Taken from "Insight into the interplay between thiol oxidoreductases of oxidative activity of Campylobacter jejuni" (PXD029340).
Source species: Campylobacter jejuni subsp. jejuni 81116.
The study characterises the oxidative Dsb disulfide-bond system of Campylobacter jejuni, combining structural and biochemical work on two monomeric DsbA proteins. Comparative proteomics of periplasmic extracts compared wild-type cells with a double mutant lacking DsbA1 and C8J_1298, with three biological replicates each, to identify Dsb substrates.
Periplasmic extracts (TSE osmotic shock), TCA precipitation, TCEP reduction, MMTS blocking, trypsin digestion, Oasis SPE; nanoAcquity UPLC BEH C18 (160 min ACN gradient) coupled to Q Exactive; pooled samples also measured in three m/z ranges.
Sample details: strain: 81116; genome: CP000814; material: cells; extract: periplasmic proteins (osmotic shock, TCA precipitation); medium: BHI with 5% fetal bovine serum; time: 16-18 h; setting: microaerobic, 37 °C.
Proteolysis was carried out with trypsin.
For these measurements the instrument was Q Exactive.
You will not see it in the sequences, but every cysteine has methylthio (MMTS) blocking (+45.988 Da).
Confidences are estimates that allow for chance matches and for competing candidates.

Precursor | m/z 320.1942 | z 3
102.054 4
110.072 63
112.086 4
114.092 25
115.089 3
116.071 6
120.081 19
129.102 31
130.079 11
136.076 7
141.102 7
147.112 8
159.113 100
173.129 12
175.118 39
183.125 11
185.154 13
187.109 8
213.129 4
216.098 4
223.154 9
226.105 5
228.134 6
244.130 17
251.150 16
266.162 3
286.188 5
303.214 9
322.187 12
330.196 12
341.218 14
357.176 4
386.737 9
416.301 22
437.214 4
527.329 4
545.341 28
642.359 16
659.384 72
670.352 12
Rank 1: SVINELKR - near certain
Modified residues: none
Chemical formula: C41H75N13O13
Monoisotopic mass: 957.5607 Da
Precursor error: +0.0 ppm
Bonds covered: 6 of 7
Source protein: Small ribosomal subunit protein uS8 (rpsH, A8FP07)
Residues: 71-78
Fragment ions:
102.054  imm E
112.086  imm R-NH3
159.113  a2+
175.118  y1+
187.109  b2+
228.134  int IN
286.188  y2-NH3+
303.214  y2+
330.196  y5++
357.176  int INE
386.737  y6++
416.301  y3+
527.329  y4-H2O+
545.341  y4+
642.359  y5-NH3+
659.384  y5+